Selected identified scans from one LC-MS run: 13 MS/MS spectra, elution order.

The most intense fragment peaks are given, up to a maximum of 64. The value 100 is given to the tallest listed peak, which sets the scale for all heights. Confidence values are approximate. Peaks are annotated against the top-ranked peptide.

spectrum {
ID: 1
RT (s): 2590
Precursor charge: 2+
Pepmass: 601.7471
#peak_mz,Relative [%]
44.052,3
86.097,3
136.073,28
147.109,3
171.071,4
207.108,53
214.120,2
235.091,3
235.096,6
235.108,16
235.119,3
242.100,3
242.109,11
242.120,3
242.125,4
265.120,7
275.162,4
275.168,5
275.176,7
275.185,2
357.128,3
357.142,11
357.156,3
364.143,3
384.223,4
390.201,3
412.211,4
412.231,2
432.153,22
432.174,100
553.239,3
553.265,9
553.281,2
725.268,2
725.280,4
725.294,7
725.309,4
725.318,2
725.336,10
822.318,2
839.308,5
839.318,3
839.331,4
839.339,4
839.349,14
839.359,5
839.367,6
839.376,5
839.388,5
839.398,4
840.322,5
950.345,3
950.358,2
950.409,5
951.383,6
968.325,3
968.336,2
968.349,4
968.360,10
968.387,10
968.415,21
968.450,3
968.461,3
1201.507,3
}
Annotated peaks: 147.109 [y1] | 207.108 [a2] | 235.108 [b2] | 275.168 [y3] | 364.143 [b3] | 390.201 [y4] | 553.265 [y5] | 725.309 [y7] | 822.318 [y8-NH3] | 839.349 [y8] | 950.409 [y9-H2O] | 951.383 [y9-NH3] | 968.325 [b9-NH3] | 968.387 [y9]
Match: AYENGDYDGAK 99%

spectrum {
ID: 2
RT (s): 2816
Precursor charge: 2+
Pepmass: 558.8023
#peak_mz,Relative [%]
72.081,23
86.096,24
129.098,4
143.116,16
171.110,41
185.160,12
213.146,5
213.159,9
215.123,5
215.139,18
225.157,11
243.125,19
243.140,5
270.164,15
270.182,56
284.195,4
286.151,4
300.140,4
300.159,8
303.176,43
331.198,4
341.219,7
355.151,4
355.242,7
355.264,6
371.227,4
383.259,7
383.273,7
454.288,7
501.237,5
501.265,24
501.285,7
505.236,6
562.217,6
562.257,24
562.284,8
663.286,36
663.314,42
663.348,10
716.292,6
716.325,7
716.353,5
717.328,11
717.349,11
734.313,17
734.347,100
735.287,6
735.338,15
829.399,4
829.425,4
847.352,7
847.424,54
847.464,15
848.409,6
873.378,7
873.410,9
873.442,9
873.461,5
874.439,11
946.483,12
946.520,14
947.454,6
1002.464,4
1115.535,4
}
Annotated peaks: 72.081 [Imm-V] | 86.096 [Imm-L/I] | 143.116 [a2] | 171.110 [b2] | 213.159 [int VI] | 270.182 [b3] | 284.195 [int VIA] | 286.151 [y2-NH3] | 303.176 [y2] | 355.264 [a4] | 383.259 [b4] | 454.288 [b5] | 505.236 [y4] | 562.257 [y5] | 663.314 [y6] | 716.325 [y7-H2O] | 717.328 [y7-NH3] | 734.347 [y7] | 829.425 [y8-H2O] | 847.424 [y8] | 946.483 [y9]
Match: AVVIATGSDQR 99%
Probably co-isolated: LEGVTDPEQK/2 at m/z 558.29, with 300.159 [b3] | 501.265 [y4] | 717.349 [y6] | 1002.464 [y9]

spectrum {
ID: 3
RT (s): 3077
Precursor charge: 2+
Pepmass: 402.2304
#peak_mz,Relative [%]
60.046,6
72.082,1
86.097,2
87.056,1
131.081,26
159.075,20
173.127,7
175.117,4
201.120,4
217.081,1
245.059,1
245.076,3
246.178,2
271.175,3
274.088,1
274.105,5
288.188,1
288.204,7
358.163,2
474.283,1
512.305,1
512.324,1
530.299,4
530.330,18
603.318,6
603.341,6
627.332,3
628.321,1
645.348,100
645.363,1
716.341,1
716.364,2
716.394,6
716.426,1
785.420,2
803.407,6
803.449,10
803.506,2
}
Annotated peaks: 72.082 [Imm-V] | 173.127 [a2] | 201.120 [b2] | 246.178 [y2] | 474.283 [y4] | 603.341 [y5] | 803.449 [prec]
Match: TVEVEVK 90%

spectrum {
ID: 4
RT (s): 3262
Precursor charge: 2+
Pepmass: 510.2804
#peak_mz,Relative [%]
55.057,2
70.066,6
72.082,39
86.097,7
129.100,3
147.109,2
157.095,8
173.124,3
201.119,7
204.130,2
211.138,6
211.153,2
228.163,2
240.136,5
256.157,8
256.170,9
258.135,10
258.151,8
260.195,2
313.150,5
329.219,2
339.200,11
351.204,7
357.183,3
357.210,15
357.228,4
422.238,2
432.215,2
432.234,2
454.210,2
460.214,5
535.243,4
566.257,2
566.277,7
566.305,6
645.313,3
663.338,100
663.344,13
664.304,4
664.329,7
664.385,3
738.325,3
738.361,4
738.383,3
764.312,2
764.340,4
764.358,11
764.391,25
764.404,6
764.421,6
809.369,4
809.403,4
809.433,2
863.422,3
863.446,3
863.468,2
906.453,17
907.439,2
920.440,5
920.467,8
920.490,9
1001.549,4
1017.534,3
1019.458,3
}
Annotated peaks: 70.066 [Imm-P] | 72.082 [Imm-V] | 129.100 [a2] | 147.109 [y1] | 157.095 [b2] | 204.130 [y2] | 228.163 [a3] | 256.170 [b3] | 313.150 [int PGSA] | 329.219 [a4] | 339.200 [b4-H2O] | 351.204 [y3] | 357.210 [b4] | 422.238 [y4] | 432.234 [y9 2+] | 460.214 [int PGSAF] | 566.305 [y6] | 645.313 [y7-H2O] | 663.344 [y7] | 764.391 [y8] | 863.468 [y9] | 920.490 [y10]
Match: VGVTPGSAFGK 99%

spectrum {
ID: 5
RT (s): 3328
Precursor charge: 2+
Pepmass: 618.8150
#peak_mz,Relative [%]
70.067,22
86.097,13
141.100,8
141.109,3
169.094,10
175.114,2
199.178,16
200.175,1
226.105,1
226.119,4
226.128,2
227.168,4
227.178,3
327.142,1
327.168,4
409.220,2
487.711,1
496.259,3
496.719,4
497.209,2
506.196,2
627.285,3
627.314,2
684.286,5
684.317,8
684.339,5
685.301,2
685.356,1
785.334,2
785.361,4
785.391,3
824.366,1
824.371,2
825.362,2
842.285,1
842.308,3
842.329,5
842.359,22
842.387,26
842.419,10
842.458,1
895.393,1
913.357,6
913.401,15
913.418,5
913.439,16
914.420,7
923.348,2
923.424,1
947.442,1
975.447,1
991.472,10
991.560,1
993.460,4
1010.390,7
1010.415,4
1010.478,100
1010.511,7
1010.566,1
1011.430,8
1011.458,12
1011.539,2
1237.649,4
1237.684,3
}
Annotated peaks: 70.067 [Imm-P] | 86.097 [Imm-L/I] | 141.100 [int PA-CO] | 169.094 [int PA] | 175.114 [y1] | 199.178 [a2] | 226.119 [int PAG] | 227.178 [b2] | 327.168 [int PAGT] | 409.220 [y3] | 496.259 [y4] | 627.285 [y5] | 684.317 [y6] | 785.361 [y7] | 824.371 [y8-H2O] | 825.362 [y8-NH3] | 842.387 [y8] | 895.393 [y9-H2O] | 913.418 [y9] | 993.460 [y10-NH3] | 1010.478 [y10]
Match: IIPAGTGMSAYR 99%

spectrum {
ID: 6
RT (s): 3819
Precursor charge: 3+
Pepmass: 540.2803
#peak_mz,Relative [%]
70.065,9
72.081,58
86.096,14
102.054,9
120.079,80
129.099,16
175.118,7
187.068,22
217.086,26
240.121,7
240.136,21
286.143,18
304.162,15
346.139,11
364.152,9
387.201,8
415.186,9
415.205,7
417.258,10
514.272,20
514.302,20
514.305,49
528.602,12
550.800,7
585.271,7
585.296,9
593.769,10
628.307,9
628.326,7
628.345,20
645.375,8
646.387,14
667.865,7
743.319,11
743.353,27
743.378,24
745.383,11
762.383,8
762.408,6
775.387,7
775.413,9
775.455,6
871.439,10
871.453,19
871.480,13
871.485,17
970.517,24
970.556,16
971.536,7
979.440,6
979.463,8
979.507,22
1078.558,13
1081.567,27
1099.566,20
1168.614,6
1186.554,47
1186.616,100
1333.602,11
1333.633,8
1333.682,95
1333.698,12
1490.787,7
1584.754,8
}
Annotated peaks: 70.065 [Imm-P] | 72.081 [Imm-V] | 86.096 [Imm-L/I] | 102.054 [a1] | 120.079 [Imm-F] | 175.118 [y1] | 187.068 [b2] | 217.086 [int SE] | 286.143 [b3] | 304.162 [y2] | 346.139 [int FSE-H2O] | 364.152 [int FSE] | 415.205 [b4-H2O] | 417.258 [y3] | 514.302 [y4] | 585.296 [y10-NH3 2+] | 628.345 [y5] | 743.378 [y6] | 745.383 [y13 2+] | 871.453 [y7] | 970.517 [y8] | 971.536 [y8 isotope] | 1081.567 [y9-H2O] | 1099.566 [y9] | 1168.614 [y10-H2O] | 1186.616 [y10] | 1333.682 [y11]
Match: EGVFSEVKDNPIER 99%

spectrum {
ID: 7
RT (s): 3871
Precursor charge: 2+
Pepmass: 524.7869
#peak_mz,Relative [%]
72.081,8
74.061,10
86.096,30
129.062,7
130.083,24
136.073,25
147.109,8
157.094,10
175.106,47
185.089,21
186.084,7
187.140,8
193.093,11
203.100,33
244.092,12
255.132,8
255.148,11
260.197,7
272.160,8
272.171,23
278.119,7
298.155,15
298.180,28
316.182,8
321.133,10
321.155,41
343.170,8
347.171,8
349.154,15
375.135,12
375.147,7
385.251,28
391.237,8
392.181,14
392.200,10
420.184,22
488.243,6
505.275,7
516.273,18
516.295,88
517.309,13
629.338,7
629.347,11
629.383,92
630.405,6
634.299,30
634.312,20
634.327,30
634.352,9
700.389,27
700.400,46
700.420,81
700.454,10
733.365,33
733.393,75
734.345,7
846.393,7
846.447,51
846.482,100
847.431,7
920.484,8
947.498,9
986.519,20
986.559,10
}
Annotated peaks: 86.096 [Imm-L/I] | 129.062 [b2] | 136.073 [Imm-Y] | 186.084 [b3] | 255.148 [y2-NH3] | 272.171 [y2] | 321.155 [a4] | 349.154 [b4] | 385.251 [y3] | 420.184 [b5] | 516.273 [prec-NH3 2+] | 516.295 [y4] | 629.383 [y5] | 700.420 [y6] | 846.447 [y7-NH3] | 920.484 [y8]
Match: AGGYAIMLPR 99%
Probably co-isolated: TTLVNEMLK/2 at m/z 524.79, with 147.109 [y1] | 203.100 [b2] | 260.197 [y2] | 316.182 [b3] | 391.237 [y3] | 634.312 [y5] | 733.393 [y6] | 846.482 [y7]

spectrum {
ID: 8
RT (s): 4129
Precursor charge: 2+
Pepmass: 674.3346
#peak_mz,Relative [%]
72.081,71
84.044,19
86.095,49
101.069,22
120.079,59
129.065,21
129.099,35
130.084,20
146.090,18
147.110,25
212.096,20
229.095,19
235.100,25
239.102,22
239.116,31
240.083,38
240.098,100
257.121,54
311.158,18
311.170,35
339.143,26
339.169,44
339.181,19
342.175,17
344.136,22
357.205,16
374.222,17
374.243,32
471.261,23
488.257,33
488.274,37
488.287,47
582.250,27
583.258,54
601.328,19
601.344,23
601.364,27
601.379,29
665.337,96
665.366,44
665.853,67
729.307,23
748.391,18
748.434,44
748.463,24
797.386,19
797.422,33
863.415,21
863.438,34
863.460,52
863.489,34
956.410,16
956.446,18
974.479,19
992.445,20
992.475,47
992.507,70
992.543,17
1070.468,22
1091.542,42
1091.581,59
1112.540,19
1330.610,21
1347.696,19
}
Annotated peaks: 72.081 [Imm-V] | 84.044 [Imm-E-H2O] | 86.095 [Imm-L/I] | 101.069 [a1] | 120.079 [Imm-F] | 129.099 [y1-H2O] | 130.084 [y1-NH3] | 147.110 [y1] | 229.095 [int NN] | 239.116 [b2-H2O] | 240.098 [b2-NH3] | 257.121 [b2] | 339.169 [b3-NH3] | 342.175 [int LNN] | 357.205 [y3-NH3] | 374.243 [y3] | 471.261 [y4-NH3] | 488.257 [y8-NH3 2+] | 488.287 [y4] | 582.250 [b5-H2O] | 583.258 [b5-NH3] | 601.328 [y10-H2O 2+] | 601.364 [y5] | 665.337 [prec-H2O 2+] | 665.853 [prec-NH3 2+] | 729.307 [b6-H2O] | 748.434 [y6] | 863.460 [y7] | 956.446 [b8-H2O] | 974.479 [b8] | 992.507 [y8] | 1070.468 [b9-H2O] | 1091.581 [y9] | 1347.696 [prec]
Match: QQVEDFLNNLK 99%

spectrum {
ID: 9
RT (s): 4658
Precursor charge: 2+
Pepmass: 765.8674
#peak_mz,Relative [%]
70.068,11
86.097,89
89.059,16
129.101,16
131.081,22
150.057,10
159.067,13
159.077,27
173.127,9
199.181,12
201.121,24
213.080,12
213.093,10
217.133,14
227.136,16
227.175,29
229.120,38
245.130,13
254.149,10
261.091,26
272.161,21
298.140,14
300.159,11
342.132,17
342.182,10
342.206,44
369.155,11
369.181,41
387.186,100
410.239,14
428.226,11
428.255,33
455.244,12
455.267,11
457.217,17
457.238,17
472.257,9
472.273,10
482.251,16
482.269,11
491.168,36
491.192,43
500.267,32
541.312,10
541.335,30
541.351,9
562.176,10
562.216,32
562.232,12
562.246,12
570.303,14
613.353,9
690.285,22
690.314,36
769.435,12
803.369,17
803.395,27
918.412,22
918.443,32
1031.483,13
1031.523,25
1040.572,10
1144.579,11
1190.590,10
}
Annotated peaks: 70.068 [Imm-P] | 86.097 [Imm-L/I] | 131.081 [a2] | 150.057 [y1] | 159.077 [b2] | 199.181 [int LL-CO] | 201.121 [int LD-CO] | 227.175 [int LL] | 229.120 [int LD] | 254.149 [b3-H2O] | 261.091 [y2-H2O] | 272.161 [b3] | 300.159 [int ALD] | 342.132 [int PDE] | 342.206 [int LDL] | 369.181 [b4-H2O] | 387.186 [b4] | 428.255 [int DIKA] | 472.273 [a5] | 482.269 [b5-H2O] | 491.192 [y4] | 500.267 [b5] | 562.216 [y5] | 613.353 [b6] | 690.314 [y6] | 803.395 [y7] | 918.412 [y8] | 1031.523 [y9] | 1040.572 [b10] | 1144.579 [y10]
Match: SALDLLDIKAPDEM 99%

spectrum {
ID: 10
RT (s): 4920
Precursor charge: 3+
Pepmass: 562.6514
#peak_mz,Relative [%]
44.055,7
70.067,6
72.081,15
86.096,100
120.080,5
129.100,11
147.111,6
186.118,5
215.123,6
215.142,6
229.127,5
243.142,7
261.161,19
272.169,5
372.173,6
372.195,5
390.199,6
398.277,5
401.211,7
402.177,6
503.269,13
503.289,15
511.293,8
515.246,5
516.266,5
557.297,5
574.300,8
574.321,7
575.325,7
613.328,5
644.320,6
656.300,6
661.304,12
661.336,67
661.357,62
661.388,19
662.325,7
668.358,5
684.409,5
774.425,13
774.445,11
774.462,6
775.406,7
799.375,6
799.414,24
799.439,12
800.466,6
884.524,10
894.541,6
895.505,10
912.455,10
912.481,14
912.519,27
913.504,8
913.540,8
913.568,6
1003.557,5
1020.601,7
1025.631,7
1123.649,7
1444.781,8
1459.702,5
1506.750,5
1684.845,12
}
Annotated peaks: 72.081 [Imm-V] | 86.096 [Imm-L/I] | 129.100 [y1-H2O] | 147.111 [y1] | 186.118 [b2] | 243.142 [y4-H2O 2+] | 261.161 [y2] | 372.195 [y3-H2O] | 390.199 [y3] | 398.277 [b4] | 401.211 [int TADL] | 503.289 [y4] | 557.297 [y5-NH3] | 574.321 [y5] | 644.320 [y6-NH3] | 661.357 [y6] | 684.409 [b7] | 774.445 [y7] | 799.439 [b8] | 884.524 [a9] | 895.505 [b9-NH3] | 912.519 [b9] | 1025.631 [b10]
Match: GKLVNTADLISALENK 99%

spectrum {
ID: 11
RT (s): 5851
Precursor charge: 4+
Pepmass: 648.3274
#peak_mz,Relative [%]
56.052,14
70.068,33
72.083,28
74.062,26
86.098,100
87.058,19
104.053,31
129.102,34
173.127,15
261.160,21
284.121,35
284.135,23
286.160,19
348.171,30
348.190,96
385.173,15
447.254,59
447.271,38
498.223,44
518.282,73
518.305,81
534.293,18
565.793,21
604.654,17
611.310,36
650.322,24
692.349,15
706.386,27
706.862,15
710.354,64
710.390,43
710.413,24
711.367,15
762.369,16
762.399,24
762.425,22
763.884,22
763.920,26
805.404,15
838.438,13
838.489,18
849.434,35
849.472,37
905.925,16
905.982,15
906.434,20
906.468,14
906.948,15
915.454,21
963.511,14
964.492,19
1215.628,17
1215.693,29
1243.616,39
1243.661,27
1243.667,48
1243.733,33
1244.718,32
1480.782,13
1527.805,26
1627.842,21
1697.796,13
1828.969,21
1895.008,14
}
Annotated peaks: 70.068 [Imm-P] | 72.083 [Imm-V] | 74.062 [y1 2+] | 86.098 [Imm-L/I] | 87.058 [Imm-N] | 104.053 [Imm-M] | 129.102 [y1-H2O] | 261.160 [y2] | 284.121 [int PAD] | 286.160 [b2] | 348.190 [y3] | 385.173 [int PADT] | 447.254 [y4] | 498.223 [b4] | 518.282 [y5] | 534.293 [int KEYL] | 565.793 [b9 2+] | 611.310 [b5] | 692.349 [b6-H2O] | 706.386 [b12 2+] | 710.390 [b6] | 762.425 [y7] | 763.884 [b13 2+] | 805.404 [b14-H2O 2+] | 838.489 [b7] | 849.434 [y8] | 905.925 [b16-H2O 2+] | 906.434 [b16-NH3 2+] | 906.948 [b16-NH3 2+ isotope] | 963.511 [y9] | 1215.693 [a10] | 1243.667 [b10] | 1627.842 [b14] | 1828.969 [b16]
Match: ERPDLVKEYLPADTNSLMAVSNK 99%

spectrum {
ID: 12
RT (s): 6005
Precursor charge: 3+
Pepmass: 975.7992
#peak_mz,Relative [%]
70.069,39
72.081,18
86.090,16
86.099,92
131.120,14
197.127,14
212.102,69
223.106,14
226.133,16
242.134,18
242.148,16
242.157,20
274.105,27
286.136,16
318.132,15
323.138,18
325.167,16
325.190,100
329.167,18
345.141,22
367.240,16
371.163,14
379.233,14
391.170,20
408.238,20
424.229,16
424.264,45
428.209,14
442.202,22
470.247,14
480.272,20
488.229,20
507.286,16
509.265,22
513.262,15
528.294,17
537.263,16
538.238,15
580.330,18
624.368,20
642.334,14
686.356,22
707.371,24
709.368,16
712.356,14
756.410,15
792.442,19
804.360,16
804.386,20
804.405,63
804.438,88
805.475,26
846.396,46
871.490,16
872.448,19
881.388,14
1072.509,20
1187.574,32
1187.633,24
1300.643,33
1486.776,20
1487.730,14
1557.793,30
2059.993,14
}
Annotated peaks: 72.081 [Imm-V] | 86.099 [Imm-L/I] | 242.148 [b2] | 286.136 [int VAD] | 325.190 [int PNL] | 509.265 [y4] | 528.294 [y9-NH3 2+] | 580.330 [y5] | 624.368 [int PNLVTV] | 642.334 [y11-NH3 2+] | 686.356 [y12 2+] | 709.368 [y6] | 846.396 [y7] | 872.448 [y16 2+] | 1187.633 [y10] | 1300.643 [y11] | 1486.776 [y13] | 1557.793 [y14]
Match: IQPNLVTVADMDAADAIDLIHEAQAYK 90%

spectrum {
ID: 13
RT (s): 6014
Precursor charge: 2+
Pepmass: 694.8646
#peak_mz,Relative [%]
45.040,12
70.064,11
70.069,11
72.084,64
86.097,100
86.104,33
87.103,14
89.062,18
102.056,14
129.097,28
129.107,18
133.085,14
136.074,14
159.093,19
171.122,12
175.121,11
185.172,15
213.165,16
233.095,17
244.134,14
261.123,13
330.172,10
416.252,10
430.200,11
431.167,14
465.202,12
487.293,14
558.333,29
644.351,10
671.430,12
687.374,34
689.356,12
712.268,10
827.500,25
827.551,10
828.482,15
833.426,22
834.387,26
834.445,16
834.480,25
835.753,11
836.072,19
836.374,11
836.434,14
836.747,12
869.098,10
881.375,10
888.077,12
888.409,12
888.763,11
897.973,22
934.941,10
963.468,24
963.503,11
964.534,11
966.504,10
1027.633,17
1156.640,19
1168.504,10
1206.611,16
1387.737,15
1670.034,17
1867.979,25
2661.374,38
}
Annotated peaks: 86.097 [Imm-L/I] | 102.056 [Imm-E] | 175.121 [y1] | 233.095 [b2] | 431.167 [b4-H2O] | 644.351 [y12 2+] | 671.430 [y6] | 827.500 [y8] | 1027.633 [y10] | 1156.640 [y11]
Match: TMESIGVNVAVIR 99%

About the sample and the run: The study characterizes membrane vesicles shed by Lactobacillus species and compares the protein content of purified vesicles with that of the producing cell pellets. Vesicles and pellets were harvested at 60 h from anaerobic MRS cultures in biological triplicate and analysed by shotgun proteomics. Cells removed by repeated centrifugation and 0.45 µm filtration; vesicles pelleted by ultracentrifugation. Pellets lysed by pressure in n-propanol/ammonium bicarbonate; pressure-cycling trypsin digestion; C18 nano-LC 180 min gradient, TripleTOF 5600 data-dependent MS/MS. Recorded for this sample: organism: Lactobacillus reuteri; strain: ATCC 23272; material: cell pellet; time: 60 h growth; medium: MRS broth, anaerobic. enzyme=trypsin. The data come from TripleTOF 5600.